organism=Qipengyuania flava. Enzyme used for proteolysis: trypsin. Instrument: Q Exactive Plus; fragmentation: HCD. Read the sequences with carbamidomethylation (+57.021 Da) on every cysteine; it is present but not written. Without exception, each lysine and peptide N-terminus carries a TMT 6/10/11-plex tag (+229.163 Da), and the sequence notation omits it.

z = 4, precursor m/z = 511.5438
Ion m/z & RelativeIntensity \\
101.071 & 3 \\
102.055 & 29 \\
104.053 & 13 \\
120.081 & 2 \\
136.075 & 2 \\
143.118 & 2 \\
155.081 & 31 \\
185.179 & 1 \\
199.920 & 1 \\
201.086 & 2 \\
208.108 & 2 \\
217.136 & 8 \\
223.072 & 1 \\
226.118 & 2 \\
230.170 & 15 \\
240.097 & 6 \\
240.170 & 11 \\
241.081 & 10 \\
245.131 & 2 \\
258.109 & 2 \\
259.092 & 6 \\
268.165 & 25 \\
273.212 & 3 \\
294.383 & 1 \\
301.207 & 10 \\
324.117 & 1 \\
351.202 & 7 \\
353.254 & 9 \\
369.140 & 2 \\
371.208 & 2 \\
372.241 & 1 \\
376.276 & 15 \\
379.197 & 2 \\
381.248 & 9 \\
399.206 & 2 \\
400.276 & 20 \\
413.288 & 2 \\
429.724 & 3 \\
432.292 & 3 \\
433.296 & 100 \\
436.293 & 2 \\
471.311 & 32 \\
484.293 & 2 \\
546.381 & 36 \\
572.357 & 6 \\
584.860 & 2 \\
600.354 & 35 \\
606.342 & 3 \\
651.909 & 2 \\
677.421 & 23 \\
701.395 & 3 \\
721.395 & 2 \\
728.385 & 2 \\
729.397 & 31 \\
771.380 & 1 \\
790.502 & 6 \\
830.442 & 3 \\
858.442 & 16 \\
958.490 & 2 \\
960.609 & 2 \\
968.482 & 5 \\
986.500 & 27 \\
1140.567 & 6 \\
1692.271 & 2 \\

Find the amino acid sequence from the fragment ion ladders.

Neutral mass 2042.146 Da (precursor m/z 511.5438, 4+).

y ladder as read from the C-terminus, with water plus a proton (19.018) as the base:
y1 376.276: +357.258 = K(+229.16)
y2 433.296: +57.020 = G
y3 546.381: +113.085 = L/I
y4 677.421: +131.040 = M
y5 790.502: +113.081 = L/I
y7 960.609: +170.107 = a gap that fits A + V, or G + L/I (order open)
The whole peptide (MH+) lies 1082.54 above the last y ion, matching unidentified residues

b ladder, read from the N-terminal end, beginning with a proton (1.007):
b1 301.207: +300.200 = A with the terminal +229.16
b2 400.276: +99.069 = V
b3 471.311: +71.035 = A
b4 600.354: +129.043 = E
b5 729.397: +129.043 = E
b6 858.442: +129.045 = E
b7 986.500: +128.058 = Q
b9 1140.567: +154.067 = a gap that fits G + P (order open)

Given the precursor mass, the b ion at 986.500 and the y ion at 960.609 break bonds that are 97.05 apart: P
Given the precursor mass, the b ion at 1140.567 and the y ion at 960.609 break bonds that are 57.02 apart: G
Given the precursor mass, the b ion at 1140.567 and the y ion at 790.502 break bonds that are 113.09 apart: L/I

The assignment is AVAEEEQPGLIMLGK, and calculation gives its mass as 2042.149 Da. The ladders do not distinguish L from I.

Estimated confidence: confident, 99%
Labelled peaks:
| m/z | ion |
|---|---|
| 376.28 | y1 +K |
| 433.30 | y2 +G |
| 546.38 | y3 +L |
| 677.42 | y4 +M |
| 790.50 | y5 +I |
| 960.61 | y7 +GL |
| 301.21 | b1 +A |
| 400.28 | b2 +V |
| 471.31 | b3 +A |
| 600.35 | b4 +E |
| 729.40 | b5 +E |
| 858.44 | b6 +E |
| 986.50 | b7 +Q |
| 1140.57 | b9 +PG |
| 968.48 | b7-H2O |
| 273.21 | a1 |
| 572.36 | a4 |
| 830.44 | a6 |
| 155.08 | int(PG) |
| 201.09 | int(AE) |
| 217.14 | int(IM-CO) |
| 226.12 | int(QP) |
| 240.10 | int(EQ-H2O) |
| 241.08 | int(EE-H2O) |
| 245.13 | int(IM) |
| 258.11 | int(EQ) |
| 259.09 | int(EE) |
| 268.17 | int(PGL) |
| 381.25 | int(PGLI) |
| 101.07 | immonium Q |
| 102.06 | immonium E |
| 104.05 | immonium M |
| 230.17 | cleaved tag |